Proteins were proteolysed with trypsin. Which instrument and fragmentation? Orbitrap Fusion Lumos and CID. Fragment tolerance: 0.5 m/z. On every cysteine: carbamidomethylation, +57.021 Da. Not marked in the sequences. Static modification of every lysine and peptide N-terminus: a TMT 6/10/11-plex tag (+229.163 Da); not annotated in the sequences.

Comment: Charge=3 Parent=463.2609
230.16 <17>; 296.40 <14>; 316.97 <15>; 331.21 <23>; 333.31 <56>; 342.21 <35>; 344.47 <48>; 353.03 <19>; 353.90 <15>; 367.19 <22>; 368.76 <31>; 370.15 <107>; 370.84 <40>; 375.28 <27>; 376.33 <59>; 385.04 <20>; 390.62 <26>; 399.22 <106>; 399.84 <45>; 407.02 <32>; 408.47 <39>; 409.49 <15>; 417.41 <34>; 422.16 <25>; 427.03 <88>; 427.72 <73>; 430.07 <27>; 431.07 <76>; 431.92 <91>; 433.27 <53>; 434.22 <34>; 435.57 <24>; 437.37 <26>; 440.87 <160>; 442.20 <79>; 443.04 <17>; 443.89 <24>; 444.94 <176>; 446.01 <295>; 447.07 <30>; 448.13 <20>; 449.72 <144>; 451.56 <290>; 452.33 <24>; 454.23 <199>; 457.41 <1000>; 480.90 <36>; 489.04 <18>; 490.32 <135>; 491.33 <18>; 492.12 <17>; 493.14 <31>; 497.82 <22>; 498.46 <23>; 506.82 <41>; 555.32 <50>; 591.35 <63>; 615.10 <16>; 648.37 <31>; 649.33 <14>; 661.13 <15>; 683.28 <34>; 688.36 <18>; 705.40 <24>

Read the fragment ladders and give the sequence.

The neutral mass is 1386.761 Da for the 3+ precursor at m/z 463.2609.

Starting from water plus a proton (19.018), the y series reads from the C-terminus:
y1 376.33: +357.31 = K(+229.16)
y2 490.32: +113.99 = N
y3 591.35: +101.03 = T
y4 705.40: +114.05 = N
Gap between the last y ion and the whole peptide (MH+): 682.37 = a stretch that the mass alone does not identify

b series, read from the N-terminus, starting from a proton (1.007):
b1 367.19: +366.18 = H with the terminal +229.16
b3 555.32: +188.13 = possibly G + M, or S + T
b4 683.28: +127.96 = Q

Partial sequence: H[gap 188.13]QNTNK.

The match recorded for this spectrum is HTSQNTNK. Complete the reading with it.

TS accounts for the 188.13 gap (calc. 188.080).
Peptide mass: 1386.762 Da (calculated).

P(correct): 95%
Identified fragments: 367.19 -> b(1), 376.33 -> y(1), 399.22 -> b(5)²⁺, 440.87 -> b(6)-H2O²⁺, 449.72 -> b(6)²⁺, 457.41 -> parent-H2O³⁺, 490.32 -> y(2), 491.33 -> y(2) iso1, 555.32 -> b(3), 591.35 -> y(3), 683.28 -> b(4), 705.40 -> y(4)